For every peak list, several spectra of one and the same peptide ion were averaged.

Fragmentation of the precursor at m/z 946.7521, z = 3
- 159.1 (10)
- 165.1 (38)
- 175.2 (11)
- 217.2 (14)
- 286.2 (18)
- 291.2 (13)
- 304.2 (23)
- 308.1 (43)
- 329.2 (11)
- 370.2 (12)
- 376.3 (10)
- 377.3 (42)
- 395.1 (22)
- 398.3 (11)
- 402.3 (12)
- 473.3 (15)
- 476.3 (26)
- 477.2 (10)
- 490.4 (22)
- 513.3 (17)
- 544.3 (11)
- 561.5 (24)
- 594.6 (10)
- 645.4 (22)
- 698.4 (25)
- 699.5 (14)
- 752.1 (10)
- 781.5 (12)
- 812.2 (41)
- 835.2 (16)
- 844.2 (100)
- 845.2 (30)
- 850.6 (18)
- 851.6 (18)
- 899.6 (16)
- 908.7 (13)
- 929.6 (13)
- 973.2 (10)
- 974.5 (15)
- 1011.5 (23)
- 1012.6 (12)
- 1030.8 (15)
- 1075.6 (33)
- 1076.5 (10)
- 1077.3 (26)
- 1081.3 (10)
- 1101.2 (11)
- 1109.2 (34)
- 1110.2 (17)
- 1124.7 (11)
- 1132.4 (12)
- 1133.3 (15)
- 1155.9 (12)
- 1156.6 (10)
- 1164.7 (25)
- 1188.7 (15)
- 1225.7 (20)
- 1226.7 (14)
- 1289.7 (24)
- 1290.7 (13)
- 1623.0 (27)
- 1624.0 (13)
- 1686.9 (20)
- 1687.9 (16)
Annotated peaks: y1 +R = 175.2, y3 +NS = 376.3, y4 +N = 490.4, y5 +A = 561.5, y6 +H = 698.4, y8 +EM[+15.9949] = 974.5, y9 +T = 1075.6, y10 +L = 1188.7, y11 +T = 1289.7, y11++ = 645.4, y14++ +GGV = 752.1, y16 +PS = 1686.9, y16++ = 844.2, y17++ +E = 908.7, y18++ +E = 973.2, y21++ +GTN = 1109.2, b2 +FC[+57.0215] = 308.1, b3 +S = 395.1, y4-NH3 = 473.3, y5-NH3 = 544.3, y16-H2O++ = 835.2, y17-H2O++ = 899.6, b3-H2O = 377.3, b4-H2O = 476.3, b4-H2O isotope = 477.2, y6 isotope = 699.5, y9 isotope = 1076.5, y11 isotope = 1290.7, y16 isotope = 1687.9
Suggested sequence: FC[+57.0215]SVQGTNEEPSGGVTLTEM[+15.9949]HANNSR
Assignment confidence: very high, 99%
Other possibilities: nothing close
Modifications: carbamidomethylation on C2 and oxidation on M20 | Chemical formula: C114H180N36O45S2 | Monoisotopic mass: 2837.2345 Da | Bond coverage: 16 of 25 | Order not shown by the fragments: F1-C2, V4-Q5, G6-N8, P11-S12, G13-V15, E19-M20, N24-S25

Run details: The origin of the sample is Zea mays. The spectra were recorded with HCD fragmentation. Fragment masses are of low resolution, good to about 0.5 m/z.